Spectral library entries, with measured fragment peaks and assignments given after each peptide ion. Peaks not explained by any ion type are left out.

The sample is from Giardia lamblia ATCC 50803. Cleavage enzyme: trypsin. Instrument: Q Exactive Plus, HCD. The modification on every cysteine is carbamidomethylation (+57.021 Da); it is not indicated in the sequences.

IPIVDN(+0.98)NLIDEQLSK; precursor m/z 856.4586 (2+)
129.102 15 y1-H2O
147.113 16 y1
183.149 64 a2
201.123 11 internal-LS
211.144 100 b2
234.145 21 y2
310.212 28 internal-PIV
324.228 30 b3
347.228 10 y3
395.301 10 a4
423.296 15 b4
425.240 19 internal-PIVD
538.324 12 b5
604.331 17 y5
653.349 9 b6
719.356 22 y6
799.917 49 y14 2+
832.444 13 y7
880.480 8 b8
945.533 12 y8
1059.570 27 y9
1174.597 29 y10
1289.620 52 y11
1388.693 50 y12
1501.772 17 y13
Confidence: confident

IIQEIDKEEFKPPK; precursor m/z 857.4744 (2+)
129.102 8 y1-H2O
147.113 4 y1
195.111 2 internal-PP
199.180 16 a2
226.155 3 y2-H2O
227.176 9 b2
230.112 2 internal-QE-CO
242.149 3 internal-IQ
244.165 19 y2
258.108 9 internal-QE
323.208 8 y3-H2O
341.218 100 y3
355.234 10 b3
371.193 6 internal-IQE
456.283 2 a4
469.314 5 y4
484.277 15 b4
486.224 2 internal-QEID
597.363 3 b5
616.386 2 y5
680.365 2 y11 2+
712.389 4 b6
726.887 2 b12-H2O 2+
727.387 3 b12-NH3 2+
735.388 5 y12-H2O 2+
744.391 12 y12 2+
800.931 6 y13 2+
840.484 2 b7
848.475 6 precursor-H2O 2+
874.467 6 y7
969.525 6 b8
1098.564 7 b9
1117.586 10 y9
1230.666 6 y10
1245.638 9 b10
1359.709 6 y11
1373.732 18 b11
1487.775 4 y12
Confidence: confident

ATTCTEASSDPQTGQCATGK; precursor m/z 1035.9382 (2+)
204.134 6 y2
256.128 5 b3-H2O
305.183 10 y3
376.216 6 y4
391.126 6 internal-CTE
462.166 9 internal-CTEA
536.247 11 y5
721.333 9 y7
822.370 20 y8
1029.484 10 y10-H2O
1047.488 100 y10
1162.501 6 y11
1249.545 20 y12
1336.581 30 y13
1390.588 6 y14-NH3
1407.620 26 y14
1536.662 11 y15
1637.706 6 y16
Confidence: confident

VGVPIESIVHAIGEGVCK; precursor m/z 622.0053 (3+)
129.102 49 a2
130.086 11 y1-NH3
133.043 12 imm C(cam)
147.113 43 y1
157.097 48 b2
242.151 19 internal-AIG
256.165 23 b3
307.144 44 y2
340.185 34 internal-PIE
463.231 12 y4
485.741 18 y9 2+
536.953 92 y15 3+
649.299 44 y6
699.856 69 y13 2+
756.392 27 y14 2+
756.900 32 y14 2+ M+1
762.380 32 y7
804.925 100 y15 2+
833.413 50 y8
970.479 39 y9
1069.540 30 y10
Confidence: confident

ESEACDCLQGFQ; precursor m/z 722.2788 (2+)
101.071 14 imm Q
102.055 11 a1
120.081 55 imm F
130.050 42 y1-NH3
133.043 14 imm C(cam)
147.076 100 y1
177.102 8 internal-GF-CO
189.087 5 a2
199.071 8 b2-H2O
201.087 6 internal-EA
205.097 5 internal-GF
217.081 5 b2
242.150 5 internal-LQ
248.070 4 internal-CD-CO
276.065 5 internal-CD
277.119 4 y2-NH3
294.144 16 y2
328.114 10 b3-H2O
333.155 5 y3-H2O
346.124 4 b3
351.167 6 y3
399.149 7 b4-H2O
436.095 5 internal-CDC
461.215 5 y4-H2O
479.225 6 y4
Confidence: confident

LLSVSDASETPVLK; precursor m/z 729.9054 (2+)
102.055 14 imm E
129.102 38 y1-H2O
130.086 17 y1-NH3
147.113 31 y1
159.076 32 internal-AS
159.113 28 internal-SV-CO
173.129 30 internal-LS-CO
181.098 7 internal-TP-H2O
187.071 43 internal-DA
187.108 20 internal-SV
197.128 8 internal-PV
199.108 8 internal-TP
199.180 100 a2
201.123 30 internal-LS
227.175 72 b2
260.197 20 y2
270.108 10 internal-ASE-H2O
288.118 21 internal-ASE
296.197 38 b3-H2O
314.207 30 b3
395.265 8 b4-H2O
456.317 45 y4
557.364 12 y5
773.443 20 y7
844.480 21 y8
959.506 21 y9
1046.536 61 y10
1145.608 11 y11
1232.638 45 y12
Confidence: confident